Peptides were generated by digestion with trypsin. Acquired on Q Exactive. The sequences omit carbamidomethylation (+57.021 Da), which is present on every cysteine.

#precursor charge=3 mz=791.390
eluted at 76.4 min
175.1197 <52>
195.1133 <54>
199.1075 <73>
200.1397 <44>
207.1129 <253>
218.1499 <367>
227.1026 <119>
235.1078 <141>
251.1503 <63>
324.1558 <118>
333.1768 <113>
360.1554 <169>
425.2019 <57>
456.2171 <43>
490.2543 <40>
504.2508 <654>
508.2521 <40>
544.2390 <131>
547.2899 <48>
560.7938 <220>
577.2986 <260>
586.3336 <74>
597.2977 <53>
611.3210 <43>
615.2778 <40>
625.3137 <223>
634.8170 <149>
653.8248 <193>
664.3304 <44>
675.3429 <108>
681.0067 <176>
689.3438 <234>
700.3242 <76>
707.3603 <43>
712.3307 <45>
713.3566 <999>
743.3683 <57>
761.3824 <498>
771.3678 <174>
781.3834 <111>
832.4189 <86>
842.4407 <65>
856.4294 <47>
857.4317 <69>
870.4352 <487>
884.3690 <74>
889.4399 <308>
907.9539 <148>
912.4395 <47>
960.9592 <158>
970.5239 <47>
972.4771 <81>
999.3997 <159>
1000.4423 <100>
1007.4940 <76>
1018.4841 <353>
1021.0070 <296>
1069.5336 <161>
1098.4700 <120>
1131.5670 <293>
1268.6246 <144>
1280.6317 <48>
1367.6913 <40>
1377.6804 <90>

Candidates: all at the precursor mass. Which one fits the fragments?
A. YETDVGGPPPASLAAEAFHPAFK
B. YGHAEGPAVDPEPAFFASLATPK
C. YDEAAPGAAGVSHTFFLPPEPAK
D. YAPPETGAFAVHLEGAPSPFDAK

D

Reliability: confident
Explained peaks: 218.1499: y2 | 333.1768: y3 | 577.2986: y5 | 664.3304: y6 | 761.3824: y7 | 832.4189: y8 | 889.4399: y9 | 1018.4841: y10 | 1131.5670: y11 | 1268.6246: y12 | 634.8170: y12^2 | 1367.6913: y13 | 857.4317: y17^2 | 907.9539: y18^2 | 972.4771: y19^2 | 1021.0070: y20^2 | 681.0067: y20^3 | 1069.5336: y21^2 | 713.3566: y21^3 | 235.1078: b2 | 200.1397: y2-H2O | 324.1558: y6-NH3^2 | 743.3683: y7-H2O | 675.3429: y13-H2O^2 | 207.1129: a2 | 195.1133: internal PP | 199.1075: internal PE-CO | 227.1026: internal PE | 251.1503: internal HL | 360.1554: internal PFD | 425.2019: internal PPET | 544.2390: internal PSPFD | 615.2778: internal PSPFDA